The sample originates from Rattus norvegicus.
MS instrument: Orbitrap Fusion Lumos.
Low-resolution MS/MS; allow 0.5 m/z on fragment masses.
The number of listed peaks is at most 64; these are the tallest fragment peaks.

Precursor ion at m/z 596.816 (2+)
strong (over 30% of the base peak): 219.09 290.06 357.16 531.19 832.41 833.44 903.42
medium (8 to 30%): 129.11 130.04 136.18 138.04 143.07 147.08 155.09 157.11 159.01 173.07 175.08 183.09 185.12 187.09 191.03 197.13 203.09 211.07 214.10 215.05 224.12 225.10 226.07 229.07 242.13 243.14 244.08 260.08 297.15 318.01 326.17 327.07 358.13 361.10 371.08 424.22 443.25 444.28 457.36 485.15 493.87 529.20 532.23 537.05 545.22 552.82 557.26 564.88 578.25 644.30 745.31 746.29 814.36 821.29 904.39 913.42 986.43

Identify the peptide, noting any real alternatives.
AAM[+15.9949]ASTLSSPLK
Confidence: 0.99
Competing matches: none in contention

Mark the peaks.
147.08 y1 | 260.08 y2 | 357.16 y3 | 444.28 y4 | 531.19 y5 | 644.30 y6 | 745.31 y7 | 832.41 y8 | 903.42 y9 | 143.07 b2 | 290.06 b3 | 361.10 b4 | 242.13 y2-H2O | 814.36 y8-H2O | 358.13 y3 13C | 532.23 y5 13C | 833.44 y8 13C | 904.39 y9 13C